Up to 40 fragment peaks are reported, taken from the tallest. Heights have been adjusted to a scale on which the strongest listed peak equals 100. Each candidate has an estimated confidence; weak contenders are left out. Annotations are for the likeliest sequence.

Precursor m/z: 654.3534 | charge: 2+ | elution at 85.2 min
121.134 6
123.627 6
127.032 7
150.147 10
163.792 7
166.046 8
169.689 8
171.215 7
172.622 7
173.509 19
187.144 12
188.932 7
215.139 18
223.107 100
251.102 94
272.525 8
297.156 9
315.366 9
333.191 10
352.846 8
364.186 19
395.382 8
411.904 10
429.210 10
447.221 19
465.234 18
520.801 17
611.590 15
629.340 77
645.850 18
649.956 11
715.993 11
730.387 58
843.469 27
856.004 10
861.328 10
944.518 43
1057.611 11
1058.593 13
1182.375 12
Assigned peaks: 333.191 [y2 +WK]; 629.340 [y5 +PAQ]; 730.387 [y6 +T]; 843.469 [y7 +L]; 944.518 [y8 +T]; 1057.611 [y9 +L]; 251.102 [b2 +SY]; 364.186 [b3 +L]; 465.234 [b4 +T]; 447.221 [b4-H2O]; 223.107 [a2]; 187.144 [internal LT-CO]; 215.139 [internal LT]; 297.156 [internal PAQ]
Candidate: SYLTLTPAQWK
Est. probability: 99%
Molecular formula: C62H94N14O17 | Calculated mass: 1306.6921 Da | Error: +0.1 ppm | Backbone bonds with an ion: 6 of 10 | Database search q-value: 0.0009 | Precursor neutral mass: 1306.692 Da | Peptide ends: one end was not made by the enzyme

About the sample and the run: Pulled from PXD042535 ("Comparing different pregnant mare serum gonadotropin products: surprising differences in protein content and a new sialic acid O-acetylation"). The sample was obtained from Equus caballus. Experimental condition: material: pregnant mare serum gonadotropin product; product: company C. Protease for the digest: trypsin. Recorded on Q Exactive.